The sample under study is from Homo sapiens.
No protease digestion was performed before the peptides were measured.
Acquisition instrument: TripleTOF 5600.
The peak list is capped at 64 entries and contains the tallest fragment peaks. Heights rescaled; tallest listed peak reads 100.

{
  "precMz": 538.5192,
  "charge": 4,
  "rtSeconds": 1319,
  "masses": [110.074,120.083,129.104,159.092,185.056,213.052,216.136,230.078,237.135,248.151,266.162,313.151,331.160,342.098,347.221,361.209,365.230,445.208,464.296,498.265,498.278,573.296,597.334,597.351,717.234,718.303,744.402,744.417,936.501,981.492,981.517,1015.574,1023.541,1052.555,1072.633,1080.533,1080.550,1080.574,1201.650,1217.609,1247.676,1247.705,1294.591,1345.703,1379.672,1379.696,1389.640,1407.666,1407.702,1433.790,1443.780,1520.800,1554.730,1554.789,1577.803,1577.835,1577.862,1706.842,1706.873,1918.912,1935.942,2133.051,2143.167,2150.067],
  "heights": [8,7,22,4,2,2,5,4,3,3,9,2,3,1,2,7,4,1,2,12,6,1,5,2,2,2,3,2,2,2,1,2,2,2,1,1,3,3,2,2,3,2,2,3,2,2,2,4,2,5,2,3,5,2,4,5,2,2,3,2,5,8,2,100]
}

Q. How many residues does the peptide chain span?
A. 18 residues.

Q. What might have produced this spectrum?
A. SKDNEGSWFRSLFVHKVD
P(correct): 0.99
Competing matches: nothing close

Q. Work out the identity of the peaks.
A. 498.265 = y4 | 110.074 = imm H | 361.209 = y3 | 120.083 = imm F | 1554.730 = b13 | 1577.835 = y13 | 1935.942 = y16 | 597.334 = y5 | 1433.790 = y11 | 216.136 = b2 | 1407.666 = b12 | 159.092 = imm W | 365.230 = internal VHK | 744.402 = y6 | 1247.676 = y10 | 1520.800 = y12 | 1706.873 = y14 | 331.160 = b3 | 1379.672 = a12 | 1294.591 = b11 | 313.151 = b3-H2O | 1918.912 = y16-NH3 | 1389.640 = b12-H2O | 464.296 = internal VHKV | 718.303 = b7 | 445.208 = b4

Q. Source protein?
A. Protein NipSnap homolog 1 (NIPSNAP1, Q9BPW8), residues 36 to 53.